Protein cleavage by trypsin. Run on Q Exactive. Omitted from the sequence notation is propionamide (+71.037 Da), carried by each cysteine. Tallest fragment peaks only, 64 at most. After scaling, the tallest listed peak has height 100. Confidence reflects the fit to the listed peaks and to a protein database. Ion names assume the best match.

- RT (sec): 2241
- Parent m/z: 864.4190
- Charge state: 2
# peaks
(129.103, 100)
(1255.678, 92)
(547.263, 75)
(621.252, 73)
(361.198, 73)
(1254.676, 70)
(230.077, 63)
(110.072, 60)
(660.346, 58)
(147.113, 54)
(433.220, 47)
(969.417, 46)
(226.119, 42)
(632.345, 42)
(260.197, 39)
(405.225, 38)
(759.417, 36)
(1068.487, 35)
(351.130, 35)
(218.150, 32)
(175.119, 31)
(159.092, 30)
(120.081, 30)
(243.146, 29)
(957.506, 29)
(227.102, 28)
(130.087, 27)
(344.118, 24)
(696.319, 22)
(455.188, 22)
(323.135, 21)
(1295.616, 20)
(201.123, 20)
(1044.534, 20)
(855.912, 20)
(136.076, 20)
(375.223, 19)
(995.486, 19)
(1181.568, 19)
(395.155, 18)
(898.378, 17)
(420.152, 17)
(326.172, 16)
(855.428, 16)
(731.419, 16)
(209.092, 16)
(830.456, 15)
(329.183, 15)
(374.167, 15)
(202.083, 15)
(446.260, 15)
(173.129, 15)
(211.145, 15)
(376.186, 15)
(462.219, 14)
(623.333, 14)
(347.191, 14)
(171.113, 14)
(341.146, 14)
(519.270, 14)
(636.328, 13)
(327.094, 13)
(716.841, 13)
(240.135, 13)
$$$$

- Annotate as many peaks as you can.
  147.113 y1 +K
218.150 y2 +A
347.191 y3 +E
462.219 y4 +D
696.319 y6 +SF
898.378 y8 +SD
969.417 y9 +A
1068.487 y10 +V
1181.568 y11 +L
1295.616 y12 +N
716.841 y13^2+ +H
433.220 b4
547.263 b5 +N
660.346 b6 +L
759.417 b7 +V
830.456 b8 +A
129.103 y1-H2O
130.087 y1-NH3
201.123 y2-NH3
329.183 y3-H2O
405.225 a4
519.270 a5
731.419 a7
855.912 precursor-NH3^2+
110.072 immonium H
120.081 immonium F

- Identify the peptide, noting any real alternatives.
  1. (pyro)-QALHNLVASDSFDEAK 0.99

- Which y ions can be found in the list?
  y1, y2, y3, y4, y6, y8, y9, y10, y11, y12 and y13.

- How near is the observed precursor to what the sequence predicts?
  Error in ppm: +4.2 (calculated m/z 864.4154).

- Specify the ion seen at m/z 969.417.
  m/z 969.417 is identified as y9, representing the last 9 residues (ASDSFDEAK), charge 1+.

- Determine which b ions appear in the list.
  b4, b5, b6, b7 and b8.